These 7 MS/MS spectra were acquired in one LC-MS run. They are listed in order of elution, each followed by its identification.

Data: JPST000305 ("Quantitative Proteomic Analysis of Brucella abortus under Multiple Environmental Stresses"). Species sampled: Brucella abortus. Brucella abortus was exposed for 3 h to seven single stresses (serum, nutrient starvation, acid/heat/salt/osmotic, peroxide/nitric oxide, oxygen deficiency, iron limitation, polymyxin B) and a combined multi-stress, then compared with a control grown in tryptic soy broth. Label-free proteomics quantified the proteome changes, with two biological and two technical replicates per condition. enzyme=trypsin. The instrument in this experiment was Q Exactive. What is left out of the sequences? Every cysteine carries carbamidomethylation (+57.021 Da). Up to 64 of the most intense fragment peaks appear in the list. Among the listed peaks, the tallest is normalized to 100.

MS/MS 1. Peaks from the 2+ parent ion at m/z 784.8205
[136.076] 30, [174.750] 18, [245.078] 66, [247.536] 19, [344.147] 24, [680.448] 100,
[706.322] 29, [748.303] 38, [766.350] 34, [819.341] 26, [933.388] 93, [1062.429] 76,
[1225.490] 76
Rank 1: EDVYENACNDSPR
Est. probability: 99%
Other possibilities: nothing close
Marked peaks: y8 = 933.39 | y10 = 1225.49 | y9 = 1062.43 | b2 = 245.08 | y6 = 748.30 | Imm-Y = 136.08 | y7 = 819.34 | b3 = 344.15

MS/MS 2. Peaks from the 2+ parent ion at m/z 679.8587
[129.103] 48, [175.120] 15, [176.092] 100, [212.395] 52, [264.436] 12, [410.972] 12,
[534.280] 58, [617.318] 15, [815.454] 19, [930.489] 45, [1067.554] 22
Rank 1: YKHDIDVVVDR
Est. probability: 90%
Other possibilities: nothing close
Marked peaks: y9++ = 534.28 | y8 = 930.49 | y9 = 1067.55 | y7 = 815.45 | y1 = 175.12

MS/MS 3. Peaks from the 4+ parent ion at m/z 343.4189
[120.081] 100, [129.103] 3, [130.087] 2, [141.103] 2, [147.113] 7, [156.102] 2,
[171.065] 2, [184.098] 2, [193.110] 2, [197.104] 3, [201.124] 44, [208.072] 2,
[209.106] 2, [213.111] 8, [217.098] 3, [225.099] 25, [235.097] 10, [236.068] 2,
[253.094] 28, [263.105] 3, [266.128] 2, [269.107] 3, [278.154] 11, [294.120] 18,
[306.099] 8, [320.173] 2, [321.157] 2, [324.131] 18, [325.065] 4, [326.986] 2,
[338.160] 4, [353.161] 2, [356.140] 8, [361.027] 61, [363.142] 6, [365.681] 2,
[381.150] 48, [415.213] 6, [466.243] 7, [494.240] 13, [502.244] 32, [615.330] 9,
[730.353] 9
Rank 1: DHAGLFDISHMK
Est. probability: 99%
Other possibilities: nothing close
Marked peaks: Imm-F = 120.08 | b4 = 381.15 | int(IS) = 201.12 | y4 = 502.24 | b2 = 253.09 | a2 = 225.10 | b3 = 324.13 | b5 = 494.24 | y2 = 278.15 | y6 = 730.35 | y5 = 615.33 | int(SHM) = 356.14 | a5 = 466.24 | y1 = 147.11 | y3 = 415.21 | b4-H2O = 363.14 | y1-H2O = 129.10 | int(HM) = 269.11 | int(FD) = 263.11 | y6++ = 365.68 | y1-NH3 = 130.09 | b6++ = 321.16

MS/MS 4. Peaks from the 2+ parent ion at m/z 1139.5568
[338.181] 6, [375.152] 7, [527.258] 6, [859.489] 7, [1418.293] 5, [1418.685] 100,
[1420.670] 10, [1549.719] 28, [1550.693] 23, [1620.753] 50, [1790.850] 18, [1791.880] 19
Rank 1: STGEIGIAMPMSEDEIVTIER
Est. probability: 90%
Other possibilities: nothing close
Marked peaks: y12 = 1418.69 | y14 = 1620.75 | y13 = 1549.72 | y16 = 1790.85 | b4 = 375.15 | y7 = 859.49

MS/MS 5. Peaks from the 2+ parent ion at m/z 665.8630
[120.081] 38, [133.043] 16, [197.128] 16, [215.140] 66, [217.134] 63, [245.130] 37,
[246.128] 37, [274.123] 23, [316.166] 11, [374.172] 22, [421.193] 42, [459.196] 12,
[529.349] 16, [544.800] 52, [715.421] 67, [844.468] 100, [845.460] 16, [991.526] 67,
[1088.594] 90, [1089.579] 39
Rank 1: EIPFEWQILR
Est. probability: 99%
Other possibilities: nothing close
Marked peaks: y6 = 844.47 | y8 = 1088.59 | y5 = 715.42 | y7 = 991.53 | a2 = 215.14 | int(PF-CO) = 217.13 | y8++ = 544.80 | Imm-F = 120.08 | int(PF) = 245.13 | int(PFE) = 374.17 | y4 = 529.35

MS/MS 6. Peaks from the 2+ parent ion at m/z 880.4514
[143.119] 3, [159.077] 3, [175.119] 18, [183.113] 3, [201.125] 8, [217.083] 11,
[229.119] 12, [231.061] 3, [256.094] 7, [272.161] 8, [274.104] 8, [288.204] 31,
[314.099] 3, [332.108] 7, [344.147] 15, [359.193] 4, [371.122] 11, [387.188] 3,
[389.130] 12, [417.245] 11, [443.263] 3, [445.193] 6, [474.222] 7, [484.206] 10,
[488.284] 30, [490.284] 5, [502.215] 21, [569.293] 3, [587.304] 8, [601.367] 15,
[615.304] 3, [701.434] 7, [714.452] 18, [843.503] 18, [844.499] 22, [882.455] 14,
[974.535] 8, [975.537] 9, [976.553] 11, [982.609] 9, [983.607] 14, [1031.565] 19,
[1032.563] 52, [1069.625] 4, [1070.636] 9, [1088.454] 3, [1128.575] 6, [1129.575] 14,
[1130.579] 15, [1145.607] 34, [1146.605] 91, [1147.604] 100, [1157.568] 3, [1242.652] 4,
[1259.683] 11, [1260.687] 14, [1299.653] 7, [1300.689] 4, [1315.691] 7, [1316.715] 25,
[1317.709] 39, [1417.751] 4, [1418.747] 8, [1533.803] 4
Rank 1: LDDTGINGMELIAEIR
Est. probability: 99%
Other possibilities: nothing close
Marked peaks: y10 = 1145.61 | y2 = 288.20 | y4 = 488.28 | b5 = 502.22 | y9 = 1031.57 | y7 = 843.50 | y1 = 175.12 | y6 = 714.45 | y5 = 601.37 | b3 = 344.15 | b2 = 229.12 | int(DDTG) = 389.13 | y3 = 417.25 | b5-H2O = 484.21 | y8 iso1 = 975.54 | int(TGI) = 272.16 | y8 = 974.54 | int(DTG) = 274.10 | a2 = 201.13 | a6 = 587.30 | a5 = 474.22 | int(DTG-H2O) = 256.09 | y12 = 1315.69 | int(DDT) = 332.11 | y10-NH3 = 1128.58 | b4 = 445.19 | int(DDT-H2O) = 314.10 | int(DTGI) = 387.19 | b6 = 615.30

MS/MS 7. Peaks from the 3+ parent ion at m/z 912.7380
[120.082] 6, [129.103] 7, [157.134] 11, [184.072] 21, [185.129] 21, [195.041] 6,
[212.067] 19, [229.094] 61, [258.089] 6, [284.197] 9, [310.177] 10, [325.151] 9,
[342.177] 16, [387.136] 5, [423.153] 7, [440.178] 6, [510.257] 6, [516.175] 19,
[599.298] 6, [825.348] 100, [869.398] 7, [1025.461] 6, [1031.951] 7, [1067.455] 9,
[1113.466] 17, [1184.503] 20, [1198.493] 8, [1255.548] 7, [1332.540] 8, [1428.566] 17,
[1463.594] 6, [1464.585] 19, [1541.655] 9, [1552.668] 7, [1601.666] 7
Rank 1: NNLDFASNFLHMCFTVPCEEYK
Est. probability: 90%
Other possibilities: nothing close
Marked peaks: y6 = 825.35 | b2 = 229.09 | int(PCEE) = 516.18 | b2-NH3 = 212.07 | b3 = 342.18 | y2 = 310.18 | b3-NH3 = 325.15 | y1-H2O = 129.10 | y11 = 1463.59 | b4-NH3 = 440.18 | y8 = 1025.46 | int(PC) = 258.09 | Imm-F = 120.08 | int(PCE) = 387.14